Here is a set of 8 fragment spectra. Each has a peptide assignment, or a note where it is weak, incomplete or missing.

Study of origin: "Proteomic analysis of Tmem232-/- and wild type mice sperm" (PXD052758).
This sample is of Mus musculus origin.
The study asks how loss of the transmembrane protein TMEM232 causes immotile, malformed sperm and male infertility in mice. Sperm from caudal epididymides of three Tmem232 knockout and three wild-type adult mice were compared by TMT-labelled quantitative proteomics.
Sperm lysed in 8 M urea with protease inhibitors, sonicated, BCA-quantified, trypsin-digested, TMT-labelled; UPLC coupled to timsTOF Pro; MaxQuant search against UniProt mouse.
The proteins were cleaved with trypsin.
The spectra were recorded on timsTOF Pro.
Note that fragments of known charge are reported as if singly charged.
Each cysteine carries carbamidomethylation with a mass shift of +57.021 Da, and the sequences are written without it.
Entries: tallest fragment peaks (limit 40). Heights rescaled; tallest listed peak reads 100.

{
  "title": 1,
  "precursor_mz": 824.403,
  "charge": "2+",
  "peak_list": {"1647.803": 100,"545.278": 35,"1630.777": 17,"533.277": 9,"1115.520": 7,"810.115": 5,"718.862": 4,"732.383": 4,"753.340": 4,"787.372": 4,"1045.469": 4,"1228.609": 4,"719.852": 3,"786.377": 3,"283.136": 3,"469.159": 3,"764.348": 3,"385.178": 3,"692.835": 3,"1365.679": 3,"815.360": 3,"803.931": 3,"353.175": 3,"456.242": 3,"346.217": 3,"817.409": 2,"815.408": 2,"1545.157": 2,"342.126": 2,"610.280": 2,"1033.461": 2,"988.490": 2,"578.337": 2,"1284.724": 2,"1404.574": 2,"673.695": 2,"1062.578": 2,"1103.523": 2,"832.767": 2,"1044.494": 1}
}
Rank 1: NPAHLAQQQDPWSR [confident]
Molecular formula: C71H106N24O22 | Matched intensity: 67%
Fragment ions: 545.28 [y4] | 1044.49 [y8] | 1115.52 [y9 +A] | 1228.61 [y10 +L] | 1365.68 [y11 +H] | 718.86 [y12 2+ +A] | 283.14 [b3 +NPA] | 533.28 [b5 +HL] | 732.38 [b7 +AQ] | 988.49 [b9 +QQ] | 1103.52 [b10 +D] | 815.41 [p-H2O 2+] | 1647.80 [p]

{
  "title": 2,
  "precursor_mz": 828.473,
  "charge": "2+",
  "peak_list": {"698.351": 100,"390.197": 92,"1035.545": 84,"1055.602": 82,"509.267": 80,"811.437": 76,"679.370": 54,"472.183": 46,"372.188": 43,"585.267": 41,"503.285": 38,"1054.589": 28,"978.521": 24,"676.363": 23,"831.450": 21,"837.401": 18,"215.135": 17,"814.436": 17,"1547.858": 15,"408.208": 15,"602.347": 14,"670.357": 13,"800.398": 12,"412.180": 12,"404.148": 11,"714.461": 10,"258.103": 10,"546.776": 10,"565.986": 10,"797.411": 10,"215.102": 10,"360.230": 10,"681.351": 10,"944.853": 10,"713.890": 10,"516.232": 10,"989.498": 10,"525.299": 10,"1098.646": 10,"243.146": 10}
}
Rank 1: EIFLVPQDMIILPK [probable]
Molecular formula: C79H130N16O20S | Matched intensity: 38%
Fragment ions: 714.46 [y6] | 1054.59 [y9 +PQD] | 390.20 [b3 +EIF] | 503.29 [b4 +L] | 602.35 [b5 +V] | 372.19 [b3-H2O] | 215.14 [a2] | 472.18 [int. PQDM] | 585.27 [int. PQDMI] | 698.35 [int. PQDMII]

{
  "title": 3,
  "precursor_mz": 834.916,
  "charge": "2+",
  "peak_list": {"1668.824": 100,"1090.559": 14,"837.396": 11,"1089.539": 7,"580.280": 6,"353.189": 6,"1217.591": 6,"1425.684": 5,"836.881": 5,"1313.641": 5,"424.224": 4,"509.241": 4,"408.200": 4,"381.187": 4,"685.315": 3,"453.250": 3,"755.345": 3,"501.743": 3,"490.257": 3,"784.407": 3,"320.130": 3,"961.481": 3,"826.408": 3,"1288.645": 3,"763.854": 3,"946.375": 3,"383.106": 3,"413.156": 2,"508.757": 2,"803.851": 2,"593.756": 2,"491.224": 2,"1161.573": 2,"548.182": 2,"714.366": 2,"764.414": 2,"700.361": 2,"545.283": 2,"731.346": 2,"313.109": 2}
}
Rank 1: ATAHAGAPQGVWYPSR [probable]
Molecular formula: C75H109N23O21 | Matched intensity: 61%
Fragment ions: 1089.54 [y9] | 545.28 [y9 2+] | 1217.59 [y11 +GA] | 1288.65 [y12 +A] | 1425.68 [y13 +H] | 381.19 [b4] | 509.24 [b6 +AG] | 580.28 [b7 +A] | 961.48 [b11] | 491.22 [b6-H2O] | 353.19 [a4] | 826.41 [p-NH3 2+] | 1668.82 [p]

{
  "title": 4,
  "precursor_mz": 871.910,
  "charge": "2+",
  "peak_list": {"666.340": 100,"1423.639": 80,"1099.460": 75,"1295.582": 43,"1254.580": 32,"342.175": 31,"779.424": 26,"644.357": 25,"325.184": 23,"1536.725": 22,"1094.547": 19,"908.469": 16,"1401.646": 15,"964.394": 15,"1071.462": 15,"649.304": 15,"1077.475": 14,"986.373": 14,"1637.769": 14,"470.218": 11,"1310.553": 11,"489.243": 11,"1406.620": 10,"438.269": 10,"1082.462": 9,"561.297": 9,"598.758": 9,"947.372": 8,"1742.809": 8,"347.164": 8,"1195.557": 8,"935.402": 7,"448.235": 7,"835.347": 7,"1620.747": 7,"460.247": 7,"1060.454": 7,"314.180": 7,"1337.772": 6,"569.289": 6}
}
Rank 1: [-17.0265]-QFDIANYELFSSTPK [possible]
Fragment ions: 666.34 [y6] | 779.42 [y7 +L] | 908.47 [y8 +E] | 835.35 [b7] | 964.39 [b8 +E] | 1077.48 [b9 +L] | 649.30 [y6-NH3] | 947.37 [b8-NH3] | 1060.45 [b9-NH3] | 1742.81 [p]

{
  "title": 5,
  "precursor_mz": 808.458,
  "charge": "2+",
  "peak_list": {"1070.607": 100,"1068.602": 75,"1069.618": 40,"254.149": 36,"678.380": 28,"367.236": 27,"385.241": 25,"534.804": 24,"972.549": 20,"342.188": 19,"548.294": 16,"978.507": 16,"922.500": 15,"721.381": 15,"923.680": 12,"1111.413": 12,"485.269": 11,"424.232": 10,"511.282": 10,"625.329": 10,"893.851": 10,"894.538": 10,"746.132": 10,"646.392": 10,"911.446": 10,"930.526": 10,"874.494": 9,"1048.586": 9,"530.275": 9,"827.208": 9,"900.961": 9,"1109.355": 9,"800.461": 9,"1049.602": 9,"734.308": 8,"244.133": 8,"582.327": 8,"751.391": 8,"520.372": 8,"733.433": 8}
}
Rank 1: GLTLYPPDILAAMLK [probable]
Molecular formula: C76H126N16O20S | Matched intensity: 26%
Fragment ions: 646.39 [y6] | 874.49 [y8 +DI] | 1068.60 [y10 +PP] | 534.80 [y10 2+] | 385.24 [b4] | 254.15 [b3-H2O]

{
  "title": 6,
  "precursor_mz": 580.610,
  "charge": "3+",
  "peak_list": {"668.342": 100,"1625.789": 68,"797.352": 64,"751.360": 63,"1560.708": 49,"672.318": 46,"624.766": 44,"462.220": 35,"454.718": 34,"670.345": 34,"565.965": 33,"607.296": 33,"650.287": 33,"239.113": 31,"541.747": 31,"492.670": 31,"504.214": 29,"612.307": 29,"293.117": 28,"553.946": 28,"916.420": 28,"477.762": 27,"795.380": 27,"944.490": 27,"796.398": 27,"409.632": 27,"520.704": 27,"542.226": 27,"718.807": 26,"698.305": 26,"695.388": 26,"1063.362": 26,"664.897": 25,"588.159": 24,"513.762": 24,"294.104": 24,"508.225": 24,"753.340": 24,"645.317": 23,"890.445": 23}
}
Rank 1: THPGQEFFQWTHPK [probable]
Molecular formula: C82H110N22O21 | Matched intensity: 26%
Fragment ions: 668.34 [y5] | 796.40 [y6 +Q] | 751.36 [y12 2+] | 239.11 [b2 +TH] | 650.29 [b6] | 797.35 [b7 +F] | 504.21 [b5-NH3]

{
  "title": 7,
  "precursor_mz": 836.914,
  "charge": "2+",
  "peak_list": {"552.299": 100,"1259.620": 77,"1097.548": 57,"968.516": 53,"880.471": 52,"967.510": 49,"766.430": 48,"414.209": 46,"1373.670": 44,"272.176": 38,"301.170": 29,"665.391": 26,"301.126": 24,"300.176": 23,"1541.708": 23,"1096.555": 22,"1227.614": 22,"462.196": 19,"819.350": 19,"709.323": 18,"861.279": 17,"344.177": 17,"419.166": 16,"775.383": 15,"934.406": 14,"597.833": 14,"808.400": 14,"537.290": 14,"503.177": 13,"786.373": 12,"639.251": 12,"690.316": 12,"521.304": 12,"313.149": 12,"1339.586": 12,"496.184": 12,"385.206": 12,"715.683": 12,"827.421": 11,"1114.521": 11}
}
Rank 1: IWNYESNTLELYK [confident]
Molecular formula: C78H113N17O24 | Matched intensity: 57%
Fragment ions: 552.30 [y4] | 665.39 [y5 +L] | 766.43 [y6 +T] | 880.47 [y7 +N] | 967.51 [y8 +S] | 1096.56 [y9 +E] | 1259.62 [y10 +Y] | 1373.67 [y11 +N] | 300.18 [b2 +IW] | 414.21 [b3 +N] | 1541.71 [y12-H2O] | 272.18 [a2] | 968.52 [y8 M+1]

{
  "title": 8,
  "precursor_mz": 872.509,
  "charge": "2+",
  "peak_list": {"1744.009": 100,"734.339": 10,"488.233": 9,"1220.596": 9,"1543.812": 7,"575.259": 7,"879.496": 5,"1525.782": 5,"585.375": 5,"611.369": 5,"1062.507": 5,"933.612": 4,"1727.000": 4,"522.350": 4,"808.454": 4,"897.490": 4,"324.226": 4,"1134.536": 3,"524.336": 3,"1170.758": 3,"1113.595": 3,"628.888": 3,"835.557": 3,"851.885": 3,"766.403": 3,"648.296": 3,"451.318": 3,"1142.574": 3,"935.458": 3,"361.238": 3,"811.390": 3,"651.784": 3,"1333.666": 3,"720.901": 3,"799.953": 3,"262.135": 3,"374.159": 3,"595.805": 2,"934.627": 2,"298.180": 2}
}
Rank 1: RPLILQLVHVSPEDK [probable]
Molecular formula: C79H134N22O22 | Matched intensity: 14%
Fragment ions: 262.14 [y2 +DK] | 488.23 [y4 +PE] | 575.26 [y5 +S] | 811.39 [y7 +HV] | 933.61 [b8] | 585.38 [b10 2+ +HV] | 628.89 [b11 2+ +S] | 374.16 [y3-NH3]